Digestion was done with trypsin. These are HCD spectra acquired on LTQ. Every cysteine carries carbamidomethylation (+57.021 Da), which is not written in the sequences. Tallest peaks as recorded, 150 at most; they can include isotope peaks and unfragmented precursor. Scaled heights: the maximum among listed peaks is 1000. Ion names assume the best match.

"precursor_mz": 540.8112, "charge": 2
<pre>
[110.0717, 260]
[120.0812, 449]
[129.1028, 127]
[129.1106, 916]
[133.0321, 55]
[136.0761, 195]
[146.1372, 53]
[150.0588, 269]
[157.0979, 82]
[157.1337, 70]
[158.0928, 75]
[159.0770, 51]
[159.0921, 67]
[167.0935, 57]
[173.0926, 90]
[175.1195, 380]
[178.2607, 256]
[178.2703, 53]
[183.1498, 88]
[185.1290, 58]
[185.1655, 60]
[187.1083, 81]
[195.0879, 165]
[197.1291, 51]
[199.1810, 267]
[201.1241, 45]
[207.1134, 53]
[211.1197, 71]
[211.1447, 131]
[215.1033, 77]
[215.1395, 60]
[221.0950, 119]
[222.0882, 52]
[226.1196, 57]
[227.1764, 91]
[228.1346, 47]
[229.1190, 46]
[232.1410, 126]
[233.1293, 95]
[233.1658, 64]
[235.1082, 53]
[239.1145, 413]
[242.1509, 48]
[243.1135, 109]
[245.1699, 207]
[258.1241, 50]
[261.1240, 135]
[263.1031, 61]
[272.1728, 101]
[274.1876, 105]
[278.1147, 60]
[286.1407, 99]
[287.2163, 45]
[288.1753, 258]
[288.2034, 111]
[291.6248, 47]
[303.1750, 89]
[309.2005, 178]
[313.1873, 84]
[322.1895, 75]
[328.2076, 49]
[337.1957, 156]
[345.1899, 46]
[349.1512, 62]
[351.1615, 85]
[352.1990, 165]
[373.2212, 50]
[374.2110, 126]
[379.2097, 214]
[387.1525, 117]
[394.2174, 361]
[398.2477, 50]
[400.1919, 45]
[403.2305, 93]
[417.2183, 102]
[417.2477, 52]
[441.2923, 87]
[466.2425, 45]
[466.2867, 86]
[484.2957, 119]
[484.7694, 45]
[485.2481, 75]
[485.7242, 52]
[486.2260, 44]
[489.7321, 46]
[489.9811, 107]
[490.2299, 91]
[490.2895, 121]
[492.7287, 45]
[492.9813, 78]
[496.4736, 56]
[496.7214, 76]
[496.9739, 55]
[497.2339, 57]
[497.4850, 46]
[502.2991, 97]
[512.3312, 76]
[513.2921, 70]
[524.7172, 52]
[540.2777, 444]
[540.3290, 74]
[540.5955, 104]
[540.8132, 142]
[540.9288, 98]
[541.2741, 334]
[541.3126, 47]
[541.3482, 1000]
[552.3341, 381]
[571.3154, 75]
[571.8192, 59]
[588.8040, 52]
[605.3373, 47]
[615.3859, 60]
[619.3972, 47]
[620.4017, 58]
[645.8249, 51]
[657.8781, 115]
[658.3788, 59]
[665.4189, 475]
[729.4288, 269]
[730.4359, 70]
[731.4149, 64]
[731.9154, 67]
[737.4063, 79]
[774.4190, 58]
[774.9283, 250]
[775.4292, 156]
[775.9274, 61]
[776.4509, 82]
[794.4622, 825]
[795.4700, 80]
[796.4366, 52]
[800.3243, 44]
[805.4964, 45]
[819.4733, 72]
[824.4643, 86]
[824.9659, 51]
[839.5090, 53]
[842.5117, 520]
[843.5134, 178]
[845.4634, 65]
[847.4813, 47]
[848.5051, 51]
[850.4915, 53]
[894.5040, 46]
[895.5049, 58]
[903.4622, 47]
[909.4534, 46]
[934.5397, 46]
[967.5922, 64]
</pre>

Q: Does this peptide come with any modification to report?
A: No, there is none to report.

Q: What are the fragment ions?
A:
| m/z | ion |
|---|---|
| 175.1195 | y1 |
| 274.1876 | y2 |
| 403.2305 | y3 |
| 502.2991 | y4 |
| 615.3859 | y5 |
| 729.4288 | y6 |
| 842.5117 | y7 |
| 490.2895 | y8^2+ |
| 239.1145 | b2 |
| 352.1990 | b3 |
| 466.2425 | b4 |
| 158.0928 | y1-NH3 |
| 211.1197 | a2 |
| 540.8132 | precursor^2+ |
| 110.0717 | immonium H |
| 541.3126 | precursor^2+ isotope |
| 730.4359 | y6 isotope |
| 843.5134 | y7 isotope |

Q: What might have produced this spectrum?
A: THLNIVEVR (prob. 99%)

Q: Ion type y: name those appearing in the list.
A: y1, y2, y3, y4, y5, y6, y7 and y8.